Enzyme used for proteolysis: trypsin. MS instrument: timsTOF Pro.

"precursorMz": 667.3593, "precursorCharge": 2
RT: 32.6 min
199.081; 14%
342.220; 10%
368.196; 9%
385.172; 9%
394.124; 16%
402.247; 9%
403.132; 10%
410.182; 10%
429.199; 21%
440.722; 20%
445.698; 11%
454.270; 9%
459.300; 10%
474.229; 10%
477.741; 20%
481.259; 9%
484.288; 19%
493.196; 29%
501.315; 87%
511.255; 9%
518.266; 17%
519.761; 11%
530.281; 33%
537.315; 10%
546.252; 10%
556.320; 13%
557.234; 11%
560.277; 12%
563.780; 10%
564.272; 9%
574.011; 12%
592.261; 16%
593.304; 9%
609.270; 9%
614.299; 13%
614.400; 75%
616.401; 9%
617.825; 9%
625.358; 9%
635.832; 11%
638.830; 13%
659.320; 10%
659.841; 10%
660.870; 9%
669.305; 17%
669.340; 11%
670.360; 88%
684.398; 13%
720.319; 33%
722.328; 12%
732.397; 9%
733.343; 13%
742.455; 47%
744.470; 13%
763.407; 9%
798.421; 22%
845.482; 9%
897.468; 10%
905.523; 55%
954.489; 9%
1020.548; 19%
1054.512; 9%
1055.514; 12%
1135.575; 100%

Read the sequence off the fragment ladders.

Precursor neutral mass is 1332.704 Da (m/z 667.3593, charge state 2+).

y ions in order from the C-terminus, measured from water plus a proton (19.018):
y ion 402.247: +383.229 = an unread stretch
y ion 501.315: +99.068 = V
y ion 614.400: +113.085 = L/I
y ion 742.455: +128.055 = Q
y ion 905.523: +163.068 = Y
y ion 1020.548: +115.025 = D
y ion 1135.575: +115.027 = D
What is left from the last y ion to MH+: 198.14 = a mass that would fit V + V

Stepping through the b ions from the N-terminus, beginning from a proton (1.007):
b ion 429.199: +428.192 = an unread stretch
b ion 592.261: +163.062 = Y
b ion 720.319: +128.058 = Q

These singly charged ions give only part of the sequence: <gap 198.14>DDYQLV<gap 383.229>. L = Leu or Ile.

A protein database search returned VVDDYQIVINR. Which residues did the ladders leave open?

- VV: calculated 198.137, observed 198.14
- INR: calculated 383.228, observed 383.229
Calculated mass 1332.704 Da; observed 1332.704 Da.

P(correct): 99%
Interpreted peaks: 1135.575 -> y9; 501.315 -> y4; 614.400 -> y5; 905.523 -> y7; 742.455 -> y6; 720.319 -> b6; 493.196 -> VDDY internal; 429.199 -> b4; 484.288 -> y4-17; 1020.548 -> y8; 592.261 -> b5; 394.124 -> DDY internal; 402.247 -> y3; 617.825 -> y10^2